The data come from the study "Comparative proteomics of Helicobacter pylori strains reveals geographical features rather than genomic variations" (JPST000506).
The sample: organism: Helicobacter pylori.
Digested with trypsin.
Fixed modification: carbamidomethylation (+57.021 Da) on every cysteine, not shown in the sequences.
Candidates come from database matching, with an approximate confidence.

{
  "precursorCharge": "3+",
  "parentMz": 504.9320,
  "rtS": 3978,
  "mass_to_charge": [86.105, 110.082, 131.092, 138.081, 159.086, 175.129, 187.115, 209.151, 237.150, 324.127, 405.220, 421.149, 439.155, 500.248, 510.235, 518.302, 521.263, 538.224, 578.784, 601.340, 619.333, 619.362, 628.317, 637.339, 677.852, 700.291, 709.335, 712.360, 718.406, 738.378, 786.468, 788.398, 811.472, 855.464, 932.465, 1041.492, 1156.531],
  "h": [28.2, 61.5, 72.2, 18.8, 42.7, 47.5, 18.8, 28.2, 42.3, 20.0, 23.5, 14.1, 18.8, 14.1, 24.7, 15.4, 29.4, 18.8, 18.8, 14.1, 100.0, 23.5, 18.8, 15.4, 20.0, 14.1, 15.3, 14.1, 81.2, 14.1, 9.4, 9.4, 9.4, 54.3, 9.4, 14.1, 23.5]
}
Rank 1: SAVVN[Deamidated]GEHVTITER, 98%
Chemical formula: C63H105N19O24
Calculated mass: 1511.7580 Da
Matched intensity: 38%
Neutral mass: 1511.774 Da
Stretches of unproven order: S1-A2, G6-E7, I11-R14
Marked peaks: 324.13 is int(GEH), 439.16 is int(N[Deamidated]GEH), 518.30 is y4, 521.26 is y9(2+), 578.78 is y10(2+), 601.34 is y5-H2O, 619.33 is y5, 628.32 is y11(2+), 677.85 is y12(2+), 718.41 is y6, 855.46 is y7